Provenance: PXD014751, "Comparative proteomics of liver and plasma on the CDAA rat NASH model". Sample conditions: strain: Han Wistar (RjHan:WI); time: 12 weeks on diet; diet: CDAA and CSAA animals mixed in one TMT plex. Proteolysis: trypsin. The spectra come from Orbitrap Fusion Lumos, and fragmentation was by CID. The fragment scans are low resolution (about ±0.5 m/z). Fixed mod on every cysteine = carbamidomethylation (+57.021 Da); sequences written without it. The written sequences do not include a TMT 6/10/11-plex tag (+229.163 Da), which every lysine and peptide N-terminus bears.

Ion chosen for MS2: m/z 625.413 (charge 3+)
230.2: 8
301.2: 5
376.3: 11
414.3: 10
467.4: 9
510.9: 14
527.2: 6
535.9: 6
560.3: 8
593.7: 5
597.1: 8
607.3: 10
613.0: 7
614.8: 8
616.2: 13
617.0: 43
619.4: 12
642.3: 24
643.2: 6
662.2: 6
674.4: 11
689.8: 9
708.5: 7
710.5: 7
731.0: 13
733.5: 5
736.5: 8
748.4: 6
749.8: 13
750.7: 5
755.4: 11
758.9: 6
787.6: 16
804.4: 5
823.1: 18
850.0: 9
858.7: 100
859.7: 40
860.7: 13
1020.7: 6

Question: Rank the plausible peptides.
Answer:
* ALLDIVSSLKK (high, 99%)

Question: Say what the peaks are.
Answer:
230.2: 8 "?"
301.2: 5 "b(1)"
376.3: 11 "y(1)"
414.3: 10 "b(2)"
467.4: 9 "y(4)^2+"
510.9: 14 "y(5)^2+"
527.2: 6 "b(3)"
535.9: 6 "?"
560.3: 8 "y(6)^2+"
593.7: 5 "?"
597.1: 8 "?"
607.3: 10 "?"
613.0: 7 "?"
614.8: 8 "?"
616.2: 13 "?"
617.0: 43 "y(7)^2+"
619.4: 12 "prec-18^3+"
642.3: 24 "b(4)"
643.2: 6 "b(4) 13C"
662.2: 6 "?"
674.4: 11 "y(8)^2+"
689.8: 9 "?"
708.5: 7 "?"
710.5: 7 "?"
731.0: 13 "y(9)^2+"
733.5: 5 "y(2)"
736.5: 8 "?"
748.4: 6 "?"
749.8: 13 "b(10)^2+"
750.7: 5 "?"
755.4: 11 "b(5)"
758.9: 6 "?"
787.6: 16 "y(10)^2+"
804.4: 5 "?"
823.1: 18 "?"
850.0: 9 "?"
858.7: 100 "?"
859.7: 40 "?"
860.7: 13 "?"
1020.7: 6 "y(5)"

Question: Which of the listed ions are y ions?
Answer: y1, y2, y4, y5, y6, y7, y8, y9 and y10.

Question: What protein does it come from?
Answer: Acyl-CoA 6-desaturase (Fads2, Q9Z122), residues 422 to 432.